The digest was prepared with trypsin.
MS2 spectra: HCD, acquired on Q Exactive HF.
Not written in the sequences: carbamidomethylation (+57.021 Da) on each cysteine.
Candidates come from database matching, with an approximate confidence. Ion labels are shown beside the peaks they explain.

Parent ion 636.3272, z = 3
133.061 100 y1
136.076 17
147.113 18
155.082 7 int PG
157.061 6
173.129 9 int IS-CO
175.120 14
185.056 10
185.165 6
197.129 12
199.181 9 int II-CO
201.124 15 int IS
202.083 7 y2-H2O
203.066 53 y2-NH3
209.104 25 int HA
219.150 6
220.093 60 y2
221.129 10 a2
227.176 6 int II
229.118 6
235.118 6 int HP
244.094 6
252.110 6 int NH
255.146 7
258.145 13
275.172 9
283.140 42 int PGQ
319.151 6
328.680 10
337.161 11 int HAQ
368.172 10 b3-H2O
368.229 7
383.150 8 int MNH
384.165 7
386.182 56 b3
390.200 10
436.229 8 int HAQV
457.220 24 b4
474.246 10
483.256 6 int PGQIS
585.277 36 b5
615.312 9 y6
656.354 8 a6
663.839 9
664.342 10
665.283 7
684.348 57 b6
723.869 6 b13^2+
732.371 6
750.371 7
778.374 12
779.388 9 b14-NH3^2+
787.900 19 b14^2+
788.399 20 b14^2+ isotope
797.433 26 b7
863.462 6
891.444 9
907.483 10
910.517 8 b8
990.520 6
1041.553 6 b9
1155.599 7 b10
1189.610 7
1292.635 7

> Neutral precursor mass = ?
Result 1905.960 Da; calc: (m/z − 1.00728) × 3.

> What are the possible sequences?
#1 TFHAQVIIMNHPGQISN [99%]

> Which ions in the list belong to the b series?
b3, b4, b5, b6, b7, b8, b9, b10, b13 and b14.

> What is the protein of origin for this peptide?
Elongation factor 1-alpha (eef-1A.1, P53013, Caenorhabditis elegans), residues 339 to 355.